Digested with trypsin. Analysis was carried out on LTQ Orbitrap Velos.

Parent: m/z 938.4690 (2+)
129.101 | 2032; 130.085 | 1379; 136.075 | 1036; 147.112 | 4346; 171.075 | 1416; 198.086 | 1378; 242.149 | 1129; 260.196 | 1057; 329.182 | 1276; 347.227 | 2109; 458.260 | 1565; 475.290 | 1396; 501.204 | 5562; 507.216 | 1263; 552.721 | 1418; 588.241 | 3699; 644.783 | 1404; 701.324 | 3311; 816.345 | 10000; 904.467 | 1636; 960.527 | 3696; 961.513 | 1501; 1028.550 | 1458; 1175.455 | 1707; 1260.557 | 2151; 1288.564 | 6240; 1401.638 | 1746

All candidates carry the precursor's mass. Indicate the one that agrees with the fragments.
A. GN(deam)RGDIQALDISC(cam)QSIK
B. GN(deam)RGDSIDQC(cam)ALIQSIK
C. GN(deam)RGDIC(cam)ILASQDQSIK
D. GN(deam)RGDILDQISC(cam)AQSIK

B = GN(deam)RGDSIDQC(cam)ALIQSIK.

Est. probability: 90%
Peak identities:
ion	m/z
y1-H2O	129.101
y1-NH3	130.085
y1	147.112
int IQ	242.149
y2	260.196
int IQS	329.182
y3	347.227
y4-NH3	458.260
y4	475.290
b5	501.204
b10 2+	552.721
b6	588.241
b12 2+	644.783
b7	701.324
b8	816.345
b11	1175.455
a12	1260.557
b12	1288.564
b13	1401.638